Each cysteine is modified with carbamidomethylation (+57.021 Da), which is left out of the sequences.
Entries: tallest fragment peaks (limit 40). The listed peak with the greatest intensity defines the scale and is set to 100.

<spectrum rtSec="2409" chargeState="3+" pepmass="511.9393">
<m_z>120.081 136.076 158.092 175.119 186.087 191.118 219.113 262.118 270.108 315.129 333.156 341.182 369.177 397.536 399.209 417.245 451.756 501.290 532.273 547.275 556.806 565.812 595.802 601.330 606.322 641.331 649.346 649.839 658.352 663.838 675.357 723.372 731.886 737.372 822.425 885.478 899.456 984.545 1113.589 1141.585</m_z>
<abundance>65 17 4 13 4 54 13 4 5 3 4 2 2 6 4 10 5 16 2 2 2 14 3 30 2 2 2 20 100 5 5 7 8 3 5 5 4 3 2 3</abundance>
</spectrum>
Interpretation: AFNAEVTLRDIER (almost certain)
Mods: none | Theoretical neutral mass: 1532.7947 Da | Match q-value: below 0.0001 | Measured neutral mass: 1532.796 Da | Stretches of unproven order: T7-R9, I11-E12
Fragment annotation: 658.352 is y11²⁺, 120.081 is imm. F, 191.118 is a2, 601.330 is y10²⁺, 649.839 is y11-NH3²⁺, 501.290 is y8²⁺, 565.812 is y9²⁺, 219.113 is b2, 175.119 is y1, 417.245 is y3, 731.886 is y12²⁺, 723.372 is y12-NH3²⁺, 885.478 is y7-NH3, 451.756 is y7²⁺, 186.087 is NA internal, 158.092 is y1-NH3, 333.156 is b3, 262.118 is FN internal, 315.129 is NAE internal, 649.346 is y11-H2O²⁺, 532.273 is y4, 556.806 is y9-H2O²⁺, 1113.589 is y9-NH3

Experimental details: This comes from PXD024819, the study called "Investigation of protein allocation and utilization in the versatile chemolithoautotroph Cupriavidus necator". Source organism: Cupriavidus necator H16. Sample details: strain: H16 (DSM 428); genome: GCA_000009285.2; material: whole cells; setting: chemostat steady state; medium: minimal medium, ammonium limitation (fructose carbon source); dilution rate: 0.20 per hour. The protease used was trypsin. Instrument: Q Exactive HF (fragmentation by HCD).